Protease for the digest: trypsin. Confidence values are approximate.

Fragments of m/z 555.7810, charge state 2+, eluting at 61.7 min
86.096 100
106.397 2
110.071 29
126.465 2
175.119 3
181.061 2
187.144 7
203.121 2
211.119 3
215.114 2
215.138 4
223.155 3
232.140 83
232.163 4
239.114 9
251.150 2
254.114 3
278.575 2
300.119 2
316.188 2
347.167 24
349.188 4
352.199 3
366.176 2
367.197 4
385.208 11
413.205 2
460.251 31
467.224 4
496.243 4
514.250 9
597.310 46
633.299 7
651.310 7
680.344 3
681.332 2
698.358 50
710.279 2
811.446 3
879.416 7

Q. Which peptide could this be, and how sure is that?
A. [Gln->pyro-Glu]-QSTITHIDGR (99%)

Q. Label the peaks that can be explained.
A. 175.119 y1, 232.140 y2, 347.167 y3, 460.251 y4, 597.310 y5, 698.358 y6, 811.446 y7, 300.119 b3, 413.205 b4, 514.250 b5, 651.310 b6, 879.416 b8, 215.114 y2-17, 680.344 y6-18, 681.332 y6-17, 181.061 b2-18, 496.243 b5-18, 633.299 b6-18, 385.208 a4, 187.144 int(TI-28), 211.119 int(TH-28), 215.138 int(TI), 223.155 int(HI-28), 239.114 int(TH), 251.150 int(HI), 316.188 int(TIT), 352.199 int(ITH), 366.176 int(HID), 467.224 int(THID), 86.096 immonium L/I, 110.071 immonium H

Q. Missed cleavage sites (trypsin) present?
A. Count: 0.